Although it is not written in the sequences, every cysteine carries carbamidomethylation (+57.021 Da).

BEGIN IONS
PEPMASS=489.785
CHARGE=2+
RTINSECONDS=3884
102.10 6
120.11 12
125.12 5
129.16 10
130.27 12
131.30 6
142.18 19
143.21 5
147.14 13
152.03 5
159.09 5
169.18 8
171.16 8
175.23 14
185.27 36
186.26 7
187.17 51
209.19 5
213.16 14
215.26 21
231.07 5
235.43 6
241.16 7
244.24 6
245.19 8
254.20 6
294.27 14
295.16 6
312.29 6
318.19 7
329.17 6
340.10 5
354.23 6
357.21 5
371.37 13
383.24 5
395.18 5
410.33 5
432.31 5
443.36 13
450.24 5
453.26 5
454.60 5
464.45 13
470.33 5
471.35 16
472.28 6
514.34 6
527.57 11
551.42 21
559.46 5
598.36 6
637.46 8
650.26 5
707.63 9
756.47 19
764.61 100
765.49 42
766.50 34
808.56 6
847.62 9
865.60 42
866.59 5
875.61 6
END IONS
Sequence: LTGGVSGLFK - 0.99
PTMs: none; Chemical formula: C45H75N11O13; Intensity explained: 50%; Bonds covered: 7 of 9; Precursor neutral mass: 977.555 Da; Order not shown by the fragments: G4-V5, G7-L8
Fragment ions:
y1 +K: 147.14
y2 +F: 294.27
y4 +GL: 464.45
y5 +S: 551.42
y7 +GV: 707.63
y8 +G: 764.61
y9 +T: 865.60
b2 +LT: 215.26
y1-H2O: 129.16
y1-NH3: 130.27
y9-H2O: 847.62
b3-H2O: 254.20
b5-H2O: 410.33
a2: 187.17
a3: 244.24
immonium F: 120.11
y8 13C: 765.49
y9 13C: 866.59

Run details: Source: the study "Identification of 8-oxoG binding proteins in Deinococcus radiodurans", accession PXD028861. Organism of origin: Deinococcus radiodurans R1 = ATCC 13939 = DSM 20539. The study searches for proteins in Deinococcus radiodurans that preferentially bind RNA carrying the oxidative lesion 8-oxoG. Whole-cell lysates were pulled down with biotinylated RNA oligonucleotides carrying 8-oxoG or unmodified guanine, and the bound proteins were identified by LC-MS/MS and compared between the two baits. Experimental condition: strain: R1 (ATCC 13939); material: whole-cell lysate; genotype: wild type; treatment: 8-oxoG-modified RNA bait; medium: TGY; time: harvested at OD600 0.8; extract: RNA affinity pull-down eluate. Peptides were generated by digestion with trypsin. Which fragmentation method? HCD. Fragment masses are of low resolution, good to about 0.5 m/z.